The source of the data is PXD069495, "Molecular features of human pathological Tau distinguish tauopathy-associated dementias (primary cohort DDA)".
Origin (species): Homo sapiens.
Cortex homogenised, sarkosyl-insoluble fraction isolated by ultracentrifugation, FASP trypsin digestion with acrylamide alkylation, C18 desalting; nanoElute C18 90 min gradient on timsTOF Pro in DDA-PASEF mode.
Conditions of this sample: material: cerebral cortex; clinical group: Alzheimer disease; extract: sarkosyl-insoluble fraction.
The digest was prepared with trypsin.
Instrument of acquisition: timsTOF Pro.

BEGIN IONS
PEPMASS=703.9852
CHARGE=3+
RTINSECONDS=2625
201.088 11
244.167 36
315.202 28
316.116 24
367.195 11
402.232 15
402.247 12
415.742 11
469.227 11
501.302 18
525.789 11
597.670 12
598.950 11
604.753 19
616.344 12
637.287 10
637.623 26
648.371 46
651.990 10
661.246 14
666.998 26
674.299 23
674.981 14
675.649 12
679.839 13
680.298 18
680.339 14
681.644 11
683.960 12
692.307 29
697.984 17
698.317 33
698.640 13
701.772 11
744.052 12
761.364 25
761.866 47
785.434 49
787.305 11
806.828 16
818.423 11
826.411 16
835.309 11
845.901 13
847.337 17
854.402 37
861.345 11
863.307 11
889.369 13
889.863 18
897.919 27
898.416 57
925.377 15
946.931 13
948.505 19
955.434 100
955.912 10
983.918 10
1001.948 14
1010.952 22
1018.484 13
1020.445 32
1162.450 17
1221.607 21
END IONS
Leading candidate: AEDSGEYHC[+71.0371]VYHFVSAPK
Confidence in the match: confident
Modifications: propionamide on C9
Chemical formula: C94H132N24O30S
Calculated mass: 2108.9262 Da
Precursor mass error: +3.6 ppm
Matched intensity: 55%
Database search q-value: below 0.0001
From protein: Neuroplastin (NPTN, Q9Y639)
Location: 210-227
Neutral mass: 2108.934 Da
Fragment matches:
b2 201.088
y2 244.167
y3 315.202
b3 316.116
y4 402.232
y5 501.302
y15^3 598.950
y16^3 637.287
y6 648.371
y11^2 679.839
y11^2 iso1 680.339
precursor-H2O^3 697.984
precursor-NH3^3 698.317
y12^2 761.364
y7 785.434
y14-NH3^2 845.901
y14^2 854.402
b15-H2O^2 889.369
b15-H2O^2 iso1 889.863
y15^2 897.919
y15^2 iso1 898.416
y16-NH3^2 946.931
y8 948.505
y16^2 955.434
y17-H2O^2 1010.952
b10 1162.450
y10 1221.607